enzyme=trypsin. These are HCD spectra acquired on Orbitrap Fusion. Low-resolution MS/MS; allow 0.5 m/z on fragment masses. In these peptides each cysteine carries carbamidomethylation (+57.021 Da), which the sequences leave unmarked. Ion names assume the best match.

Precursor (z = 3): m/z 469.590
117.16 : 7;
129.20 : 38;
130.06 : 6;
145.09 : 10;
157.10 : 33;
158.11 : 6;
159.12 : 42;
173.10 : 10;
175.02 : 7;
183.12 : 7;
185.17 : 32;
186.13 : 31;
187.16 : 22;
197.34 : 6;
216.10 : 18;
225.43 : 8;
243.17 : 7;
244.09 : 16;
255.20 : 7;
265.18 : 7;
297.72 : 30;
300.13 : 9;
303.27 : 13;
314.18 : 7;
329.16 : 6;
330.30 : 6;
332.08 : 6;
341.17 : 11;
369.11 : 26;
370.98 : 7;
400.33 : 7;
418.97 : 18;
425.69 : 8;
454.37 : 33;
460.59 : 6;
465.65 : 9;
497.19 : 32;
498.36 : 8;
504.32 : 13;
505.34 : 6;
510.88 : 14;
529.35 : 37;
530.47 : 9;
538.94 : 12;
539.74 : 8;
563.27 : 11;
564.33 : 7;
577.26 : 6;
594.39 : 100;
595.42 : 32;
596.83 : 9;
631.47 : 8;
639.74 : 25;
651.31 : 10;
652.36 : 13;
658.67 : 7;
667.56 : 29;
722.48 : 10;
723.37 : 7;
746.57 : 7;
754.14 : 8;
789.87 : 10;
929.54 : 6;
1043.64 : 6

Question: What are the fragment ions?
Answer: 594.39 y6 | 159.12 Imm-W | 157.10 y1-H2O | 454.37 y10^2+ | 497.19 y5 | 595.42 y6 isotope | 297.72 y6^2+ | 369.11 b3-H2O | 639.74 y13^2+ | 418.97 y9^2+ | 510.88 y11^2+ | 303.27 y10^3+ | 504.32 b10^2+ | 341.17 y11^3+ | 173.10 a2 | 722.48 y7 | 498.36 y5 isotope | 175.02 y1 | 183.12 b2-H2O | 400.33 y4 | 577.26 y6-NH3 | 329.16 y3

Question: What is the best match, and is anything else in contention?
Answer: EAWLAGGKPPAPGR
Estimated probability: 99%